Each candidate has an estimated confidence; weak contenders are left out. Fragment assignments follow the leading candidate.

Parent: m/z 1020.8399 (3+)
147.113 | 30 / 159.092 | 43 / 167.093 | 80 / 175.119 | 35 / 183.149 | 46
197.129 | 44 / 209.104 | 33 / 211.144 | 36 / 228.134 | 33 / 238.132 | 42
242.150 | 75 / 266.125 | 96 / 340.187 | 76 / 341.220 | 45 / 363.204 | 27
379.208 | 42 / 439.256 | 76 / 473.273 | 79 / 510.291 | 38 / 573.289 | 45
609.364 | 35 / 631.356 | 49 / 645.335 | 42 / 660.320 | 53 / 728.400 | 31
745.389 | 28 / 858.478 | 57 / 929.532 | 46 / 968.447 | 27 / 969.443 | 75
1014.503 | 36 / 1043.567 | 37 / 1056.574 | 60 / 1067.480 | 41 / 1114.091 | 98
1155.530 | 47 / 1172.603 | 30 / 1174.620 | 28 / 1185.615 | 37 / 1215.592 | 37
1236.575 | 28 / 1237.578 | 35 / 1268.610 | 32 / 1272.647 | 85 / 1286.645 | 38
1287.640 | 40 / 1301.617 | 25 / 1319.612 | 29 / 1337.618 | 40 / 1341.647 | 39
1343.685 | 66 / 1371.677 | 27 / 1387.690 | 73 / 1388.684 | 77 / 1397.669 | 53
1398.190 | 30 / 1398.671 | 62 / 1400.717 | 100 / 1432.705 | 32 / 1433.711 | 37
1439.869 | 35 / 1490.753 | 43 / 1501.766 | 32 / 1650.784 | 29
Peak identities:
159.09  immonium W
175.12  y1
209.10  b2
379.21  b4
631.36  y6
858.48  y8
929.53  y9
1043.57  y10
1172.60  y11
1215.59  b20²⁺
1286.65  y12
1287.64  y12 M+1
1341.65  y22²⁺
1387.69  y13
1388.68  y13 M+1
Best hit: HAIGEQFEWIEFK[Carboxymethyl]TNENAQVNTLAGR
Conf.: speculative
Alternative assignments: none
Neutral mass: 3059.498 Da

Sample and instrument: Organism: Arabidopsis thaliana. Sample conditions: strain: Columbia-0; material: germinating seeds; genotype: wild type; extract: total protein, chloroform/methanol precipitation, tryptic digest. Protease for the digest: trypsin. The peptide ions were fragmented by HCD; the mass spectrometer was Q Exactive HF.